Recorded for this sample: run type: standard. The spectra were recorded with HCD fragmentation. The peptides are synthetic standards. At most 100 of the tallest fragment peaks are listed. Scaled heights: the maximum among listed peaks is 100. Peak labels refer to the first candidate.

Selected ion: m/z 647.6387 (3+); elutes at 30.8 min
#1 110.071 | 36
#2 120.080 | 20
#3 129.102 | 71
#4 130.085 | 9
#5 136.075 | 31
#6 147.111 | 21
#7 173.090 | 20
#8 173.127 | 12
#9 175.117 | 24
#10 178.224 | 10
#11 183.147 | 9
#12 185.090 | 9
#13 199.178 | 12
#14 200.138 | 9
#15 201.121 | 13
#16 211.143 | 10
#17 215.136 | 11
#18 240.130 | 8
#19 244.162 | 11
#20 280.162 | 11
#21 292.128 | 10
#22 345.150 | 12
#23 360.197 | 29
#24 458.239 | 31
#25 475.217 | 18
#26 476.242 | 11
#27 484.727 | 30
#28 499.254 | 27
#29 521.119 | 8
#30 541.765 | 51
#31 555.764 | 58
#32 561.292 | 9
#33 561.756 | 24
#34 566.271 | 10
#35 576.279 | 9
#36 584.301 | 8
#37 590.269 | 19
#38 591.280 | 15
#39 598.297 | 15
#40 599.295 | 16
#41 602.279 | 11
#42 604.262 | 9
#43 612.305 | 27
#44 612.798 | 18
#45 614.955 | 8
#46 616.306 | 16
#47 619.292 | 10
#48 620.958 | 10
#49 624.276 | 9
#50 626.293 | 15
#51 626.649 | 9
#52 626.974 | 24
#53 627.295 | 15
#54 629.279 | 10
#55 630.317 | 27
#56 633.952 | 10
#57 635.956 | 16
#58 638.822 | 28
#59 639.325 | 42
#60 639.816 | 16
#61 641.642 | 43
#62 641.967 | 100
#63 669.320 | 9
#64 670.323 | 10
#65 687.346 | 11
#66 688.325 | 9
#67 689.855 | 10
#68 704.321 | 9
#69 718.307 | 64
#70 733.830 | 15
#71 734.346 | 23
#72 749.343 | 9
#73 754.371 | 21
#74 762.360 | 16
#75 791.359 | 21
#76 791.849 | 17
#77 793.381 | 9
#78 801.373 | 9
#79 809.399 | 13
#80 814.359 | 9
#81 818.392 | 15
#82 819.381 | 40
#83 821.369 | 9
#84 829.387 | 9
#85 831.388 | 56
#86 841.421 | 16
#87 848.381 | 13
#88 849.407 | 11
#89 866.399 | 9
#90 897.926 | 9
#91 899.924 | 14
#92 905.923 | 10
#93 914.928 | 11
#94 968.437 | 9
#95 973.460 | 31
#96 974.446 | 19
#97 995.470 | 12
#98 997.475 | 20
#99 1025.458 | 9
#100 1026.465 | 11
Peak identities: 641.97: p-NH3 3+ | 718.31: y6 | 555.76: b11 2+ | 831.39: y7 | 641.64: p-H2O 3+ | 819.38: b8 | 110.07: imm. H | 973.46: b10 | 484.73: y8 2+ | 360.20: y3 | 612.31: b12 2+ | 175.12: y1 | 561.76: y10 2+ | 791.36: b15 2+ | 120.08: imm. F | 590.27: y11 2+ | 475.22: y4 | 791.85: y14-NH3 2+ | 762.36: b7 | 733.83: b14 2+ | 848.38: b16 2+ | 1026.47: y9 M+1 | 292.13: int. GFS | 604.26: y5 | 801.37: b8-H2O | 1025.46: y9 | 669.32: b13 2+ | 814.36: y7-NH3 | 968.44: y8 | 576.28: b6 | 897.93: y16-H2O 2+
Best match: AGRGFSWGPGHLNEDNAR 99%
Modified residues: none
Share of listed intensity explained: 43%
Neutral mass: 1939.894 Da
Stretches of unproven order: A1-S6